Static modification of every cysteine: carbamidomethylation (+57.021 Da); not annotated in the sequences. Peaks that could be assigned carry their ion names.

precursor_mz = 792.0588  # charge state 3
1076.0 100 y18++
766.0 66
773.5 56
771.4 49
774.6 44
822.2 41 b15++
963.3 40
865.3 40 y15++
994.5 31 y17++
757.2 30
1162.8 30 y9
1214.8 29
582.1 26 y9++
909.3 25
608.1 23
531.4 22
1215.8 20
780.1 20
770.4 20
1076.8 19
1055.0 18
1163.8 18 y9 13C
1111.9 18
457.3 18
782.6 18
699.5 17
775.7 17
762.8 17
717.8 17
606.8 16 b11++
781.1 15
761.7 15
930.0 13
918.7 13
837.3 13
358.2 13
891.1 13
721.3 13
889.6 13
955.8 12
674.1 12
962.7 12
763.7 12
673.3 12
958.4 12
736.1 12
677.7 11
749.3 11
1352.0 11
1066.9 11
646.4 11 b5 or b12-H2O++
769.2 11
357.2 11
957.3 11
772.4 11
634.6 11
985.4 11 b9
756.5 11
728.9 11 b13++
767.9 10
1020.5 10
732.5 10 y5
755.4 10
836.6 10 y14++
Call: SHYEEGPGKNLPFSVENKWR 0.90
Mods: none
Monoisotopic mass: 2373.1502 Da
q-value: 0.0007
Source protein: Cytochrome c oxidase subunit 7C, mitochondrial (Cox7c, P17665)
Protein's organism: Mus musculus
Neutral mass: 2373.155 Da

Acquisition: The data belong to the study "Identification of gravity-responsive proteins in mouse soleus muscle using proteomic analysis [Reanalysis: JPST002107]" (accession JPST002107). The sample derives from Mus musculus. Sample details: strain: C57BL/6J; material: soleus muscle; treatment: hindlimb unloading. Enzyme: trypsin. The instrument in this experiment was LTQ Orbitrap Elite. Fragment tolerance: 0.5 m/z.